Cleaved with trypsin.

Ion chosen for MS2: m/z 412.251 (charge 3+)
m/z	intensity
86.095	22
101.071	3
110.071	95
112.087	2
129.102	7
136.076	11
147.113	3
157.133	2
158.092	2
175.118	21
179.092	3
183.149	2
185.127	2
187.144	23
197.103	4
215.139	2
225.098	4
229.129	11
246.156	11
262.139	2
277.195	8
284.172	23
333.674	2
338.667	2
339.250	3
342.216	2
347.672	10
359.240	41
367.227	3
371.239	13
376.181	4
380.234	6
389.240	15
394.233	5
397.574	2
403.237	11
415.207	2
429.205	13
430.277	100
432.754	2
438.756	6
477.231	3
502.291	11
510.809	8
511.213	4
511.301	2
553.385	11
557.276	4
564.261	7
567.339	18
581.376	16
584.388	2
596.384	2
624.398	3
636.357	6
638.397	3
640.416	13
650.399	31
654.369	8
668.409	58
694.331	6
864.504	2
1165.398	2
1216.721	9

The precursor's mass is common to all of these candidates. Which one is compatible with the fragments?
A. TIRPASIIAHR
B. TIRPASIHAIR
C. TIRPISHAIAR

Answer: C
Count of matched b and y ions: 7 for A, 9 for B and 16 for C.

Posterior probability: 99%
Matched peaks: y1 +R (175.118), y2 +A (246.156), y3 +I (359.240), y4 +A (430.277), y5 +H (567.339), y5++ (284.172), y6 +S (654.369), y8 +PI (864.504), y8++ (432.754), y9++ +R (510.809), b2 +TI (215.139), b3 +R (371.239), b5 +PI (581.376), b6 +S (668.409), b7++ +H (403.237), b8++ +A (438.756), y1-NH3 (158.092), y2-NH3 (229.129), y3-NH3 (342.216), y6-H2O (636.357), y9-NH3++ (502.291), b6-H2O (650.399), b7-H2O++ (394.233), a2 (187.144), a5 (553.385), a6 (640.416), AI-CO internal (157.133), AI internal (185.127), SH-CO internal (197.103), SH internal (225.098), immonium L/I (86.095), immonium H (110.071), immonium R-NH3 (112.087)
Likely interfering peptide: RQNASHYLLSTNDK, 4+, precursor 412.46. Ions: y1 (147.113), y2 (262.139), y3 (376.181), y4 (477.231), b5 (557.276), y5 (564.261)